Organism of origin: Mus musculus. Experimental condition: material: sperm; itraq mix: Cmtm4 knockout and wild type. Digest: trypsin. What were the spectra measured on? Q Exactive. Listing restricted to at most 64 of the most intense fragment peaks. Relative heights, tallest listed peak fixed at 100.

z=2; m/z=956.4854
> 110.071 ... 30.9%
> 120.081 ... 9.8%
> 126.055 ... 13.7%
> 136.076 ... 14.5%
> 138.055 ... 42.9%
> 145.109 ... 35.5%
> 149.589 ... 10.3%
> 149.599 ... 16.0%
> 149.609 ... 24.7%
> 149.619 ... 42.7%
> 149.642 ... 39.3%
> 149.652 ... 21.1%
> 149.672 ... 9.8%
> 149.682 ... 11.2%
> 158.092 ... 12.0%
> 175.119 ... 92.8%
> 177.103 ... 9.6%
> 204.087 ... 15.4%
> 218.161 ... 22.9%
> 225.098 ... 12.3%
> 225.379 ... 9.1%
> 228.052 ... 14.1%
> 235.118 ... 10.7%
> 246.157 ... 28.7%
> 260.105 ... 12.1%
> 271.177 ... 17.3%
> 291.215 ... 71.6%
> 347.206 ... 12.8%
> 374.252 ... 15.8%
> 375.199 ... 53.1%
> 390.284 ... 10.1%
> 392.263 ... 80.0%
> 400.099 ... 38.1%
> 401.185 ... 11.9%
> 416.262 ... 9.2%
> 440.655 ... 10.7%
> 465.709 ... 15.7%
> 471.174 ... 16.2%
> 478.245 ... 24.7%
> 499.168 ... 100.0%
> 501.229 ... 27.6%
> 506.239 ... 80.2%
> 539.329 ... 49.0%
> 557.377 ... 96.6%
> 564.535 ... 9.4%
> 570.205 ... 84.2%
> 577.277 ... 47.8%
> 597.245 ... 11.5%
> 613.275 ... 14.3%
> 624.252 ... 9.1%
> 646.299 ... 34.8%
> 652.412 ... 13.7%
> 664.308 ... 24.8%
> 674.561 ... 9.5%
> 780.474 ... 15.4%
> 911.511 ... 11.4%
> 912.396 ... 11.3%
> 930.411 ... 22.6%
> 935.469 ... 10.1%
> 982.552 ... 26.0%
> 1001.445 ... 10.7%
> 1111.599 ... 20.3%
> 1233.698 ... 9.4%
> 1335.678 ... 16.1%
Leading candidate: [iTRAQ4plex]-TEMASHEAMQLFTK[iTRAQ4plex] (fairly confident, 90%)
Calculated monoisotopic mass: 1910.9474 Da | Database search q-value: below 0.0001 | Protein match: LCN6 isoform beta (Lcn6, G8XSM1) | Location: 141-154 | Organism: Mus musculus | Measured neutral mass: 1910.956 Da | Residues whose order the peaks leave open: none
Annotation: 110.071 -> imm H, 120.081 -> imm F, 145.109 -> cleaved tag, 218.161 -> a1, 225.098 -> int SH, 246.157 -> b1, 260.105 -> int MQ, 291.215 -> y1, 347.206 -> a2, 374.252 -> y2-18, 375.199 -> b2, 392.263 -> y2, 465.709 -> b7(2+), 478.245 -> a3, 501.229 -> b8(2+), 506.239 -> b3, 539.329 -> y3, 577.277 -> b4, 646.299 -> b5-18, 652.412 -> y4, 664.308 -> b5, 780.474 -> y5, 911.511 -> y6, 912.396 -> b7-18, 930.411 -> b7, 982.552 -> y7, 1001.445 -> b8, 1111.599 -> y8, 1335.678 -> y10